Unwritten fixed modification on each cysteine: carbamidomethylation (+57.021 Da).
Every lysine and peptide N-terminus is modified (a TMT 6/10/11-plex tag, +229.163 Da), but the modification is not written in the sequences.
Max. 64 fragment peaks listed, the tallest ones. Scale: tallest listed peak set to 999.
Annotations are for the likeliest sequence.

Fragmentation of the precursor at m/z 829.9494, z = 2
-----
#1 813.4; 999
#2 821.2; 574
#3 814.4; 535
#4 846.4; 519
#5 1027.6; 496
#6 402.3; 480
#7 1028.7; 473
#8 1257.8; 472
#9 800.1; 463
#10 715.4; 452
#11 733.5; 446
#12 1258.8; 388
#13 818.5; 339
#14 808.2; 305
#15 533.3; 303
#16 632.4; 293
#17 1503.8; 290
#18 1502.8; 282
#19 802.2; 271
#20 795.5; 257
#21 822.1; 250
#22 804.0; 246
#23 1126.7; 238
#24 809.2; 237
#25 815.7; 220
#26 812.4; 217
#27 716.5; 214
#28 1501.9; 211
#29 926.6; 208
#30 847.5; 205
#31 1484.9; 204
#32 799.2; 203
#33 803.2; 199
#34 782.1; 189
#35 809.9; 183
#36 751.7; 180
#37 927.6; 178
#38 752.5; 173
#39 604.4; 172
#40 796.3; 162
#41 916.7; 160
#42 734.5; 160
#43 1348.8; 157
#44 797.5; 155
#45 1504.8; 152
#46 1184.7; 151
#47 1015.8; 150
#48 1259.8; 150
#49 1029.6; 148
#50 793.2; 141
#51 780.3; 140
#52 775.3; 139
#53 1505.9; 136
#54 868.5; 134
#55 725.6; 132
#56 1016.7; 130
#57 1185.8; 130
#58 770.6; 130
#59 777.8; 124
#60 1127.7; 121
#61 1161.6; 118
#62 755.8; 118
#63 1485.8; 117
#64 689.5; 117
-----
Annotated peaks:
y6	716.5
y7 +P	813.4
y8 +L	926.6
y9 +T	1027.6
y10 +V	1126.7
y11 +M	1257.8
b2 +GD	402.3
b3 +M	533.3
b4 +V	632.4
b5 +T	733.5
b6 +L	846.4
b10	1184.7
b12 +YH	1484.9
y7-H2O	795.5
b5-H2O	715.4
a4	604.4
parent-H2O 2+	821.2
b5 iso1	734.5
y7-H2O iso1	796.3
y7 iso1	814.4
b6 iso1	847.5
y10 iso1	1127.7
b10 iso1	1185.8
y11 iso1	1258.8
b12 iso1	1485.8
Candidate: GDMVTLPAGIYHR
Assignment confidence: 0.99
Theoretical neutral mass: 1657.8813 Da | Precursor mass error: +1.8 ppm | Share of listed intensity explained: 52% | Backbone bonds with an ion: 8 of 12 | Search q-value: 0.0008 | Protein match: Acireductone dioxygenase (ADI1, Q9BV57) | Residues: 122-134 | Protein's organism: Homo sapiens | Precursor neutral mass: 1657.884 Da | Order taken from the database: G1-D2, A8-I10, Y11-H12

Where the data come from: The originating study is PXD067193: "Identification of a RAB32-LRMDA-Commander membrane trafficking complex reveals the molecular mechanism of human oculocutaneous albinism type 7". Species of origin: Homo sapiens. Conditions of this sample: material: GFP-trap pulldown from cultured cells; treatment: GFP-trap pull-down; method: TMT 10plex, high-pH fractionated, SPS-MS3, Proteome Discoverer result file. Enzymatic digestion was performed using trypsin. Fragmentation type: CID. The fragment scans are low resolution (about ±0.5 m/z).